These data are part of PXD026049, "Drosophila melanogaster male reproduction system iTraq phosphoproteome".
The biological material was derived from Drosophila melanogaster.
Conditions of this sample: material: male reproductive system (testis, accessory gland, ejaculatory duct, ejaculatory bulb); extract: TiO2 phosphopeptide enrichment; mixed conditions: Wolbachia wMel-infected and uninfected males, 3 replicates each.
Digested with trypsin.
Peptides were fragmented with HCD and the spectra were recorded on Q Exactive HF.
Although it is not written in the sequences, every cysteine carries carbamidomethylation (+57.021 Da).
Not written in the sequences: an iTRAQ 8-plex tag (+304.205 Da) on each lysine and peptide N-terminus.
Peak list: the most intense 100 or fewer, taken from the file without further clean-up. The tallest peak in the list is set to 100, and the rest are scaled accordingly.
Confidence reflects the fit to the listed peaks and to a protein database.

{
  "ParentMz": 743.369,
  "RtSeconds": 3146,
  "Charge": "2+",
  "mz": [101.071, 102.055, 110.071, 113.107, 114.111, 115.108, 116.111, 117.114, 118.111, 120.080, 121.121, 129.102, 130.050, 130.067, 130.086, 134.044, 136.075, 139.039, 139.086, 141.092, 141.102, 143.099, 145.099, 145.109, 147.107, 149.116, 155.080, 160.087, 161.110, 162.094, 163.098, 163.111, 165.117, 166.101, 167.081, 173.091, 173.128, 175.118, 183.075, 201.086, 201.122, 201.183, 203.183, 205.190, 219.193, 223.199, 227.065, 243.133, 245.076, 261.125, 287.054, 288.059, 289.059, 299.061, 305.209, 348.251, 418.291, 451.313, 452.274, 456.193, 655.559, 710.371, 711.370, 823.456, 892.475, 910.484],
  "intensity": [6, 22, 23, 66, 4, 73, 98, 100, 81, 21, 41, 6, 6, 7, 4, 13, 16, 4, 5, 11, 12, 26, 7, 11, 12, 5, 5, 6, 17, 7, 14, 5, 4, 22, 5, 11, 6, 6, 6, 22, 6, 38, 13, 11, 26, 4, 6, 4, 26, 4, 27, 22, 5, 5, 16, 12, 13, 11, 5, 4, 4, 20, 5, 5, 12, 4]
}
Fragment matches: 134.044 y1 +D, 452.274 b1 +F, 710.371 b4 +GSN, 823.456 b5 +I, 910.484 b6 +S, 245.076 y2-H2O, 892.475 b6-H2O, 102.055 E immonium, 305.209 tag ion, 113.107 tag reporter, 114.111 tag reporter, 115.108 tag reporter, 116.111 tag reporter, 117.114 tag reporter, 118.111 tag reporter, 121.121 tag reporter, 711.370 b4 iso1
Sequence: FGSNISLEAED
P(correct): 90%
PTMs: only the fixed ones | Molecular formula: C57[13C]7H100N15[15N]O24 | Explained intensity: 53% | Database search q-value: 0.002 | Residues the ladder does not order: G2-N4, L7-E10